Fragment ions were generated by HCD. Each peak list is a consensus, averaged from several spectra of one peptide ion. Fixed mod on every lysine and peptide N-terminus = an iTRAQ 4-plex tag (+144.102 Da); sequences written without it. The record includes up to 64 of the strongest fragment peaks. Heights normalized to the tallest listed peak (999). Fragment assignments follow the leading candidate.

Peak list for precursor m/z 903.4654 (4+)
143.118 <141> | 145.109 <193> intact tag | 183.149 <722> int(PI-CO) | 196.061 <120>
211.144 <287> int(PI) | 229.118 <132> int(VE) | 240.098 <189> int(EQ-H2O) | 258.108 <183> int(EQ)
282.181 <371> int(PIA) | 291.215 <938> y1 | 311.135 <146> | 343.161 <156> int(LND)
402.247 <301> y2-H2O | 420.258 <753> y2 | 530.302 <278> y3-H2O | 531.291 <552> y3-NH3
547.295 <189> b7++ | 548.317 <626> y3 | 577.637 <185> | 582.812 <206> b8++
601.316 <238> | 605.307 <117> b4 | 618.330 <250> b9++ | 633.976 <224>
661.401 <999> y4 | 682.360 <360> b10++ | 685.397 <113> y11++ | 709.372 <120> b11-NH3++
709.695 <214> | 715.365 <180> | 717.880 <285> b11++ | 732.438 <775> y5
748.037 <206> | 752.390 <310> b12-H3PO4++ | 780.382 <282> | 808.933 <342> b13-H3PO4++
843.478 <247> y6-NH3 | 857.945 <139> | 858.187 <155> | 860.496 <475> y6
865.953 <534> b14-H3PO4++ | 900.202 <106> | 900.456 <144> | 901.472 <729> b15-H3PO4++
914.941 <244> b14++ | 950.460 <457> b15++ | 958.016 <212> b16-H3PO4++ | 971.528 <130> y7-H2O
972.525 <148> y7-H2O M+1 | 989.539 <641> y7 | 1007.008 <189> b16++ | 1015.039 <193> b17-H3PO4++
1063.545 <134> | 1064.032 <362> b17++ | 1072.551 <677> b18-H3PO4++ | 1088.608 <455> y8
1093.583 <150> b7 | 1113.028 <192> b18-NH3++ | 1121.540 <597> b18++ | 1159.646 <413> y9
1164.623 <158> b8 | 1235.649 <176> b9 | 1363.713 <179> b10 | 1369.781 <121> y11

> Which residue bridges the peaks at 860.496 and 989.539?
The peaks are 129.043 apart, matching glutamate (E) with residue mass 129.043.

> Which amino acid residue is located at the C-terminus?
Lysine [K].

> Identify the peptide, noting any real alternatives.
MLSESEKAAQAS(ph)LNALNDPIAVEQALQEK
Match confidence: 99%

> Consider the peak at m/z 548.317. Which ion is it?
For m/z 548.317, the assignment is y3: the last 3 residues (QEK), charge 1+.

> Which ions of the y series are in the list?
y1, y2, y3, y4, y5, y6, y7, y8, y9 and y11.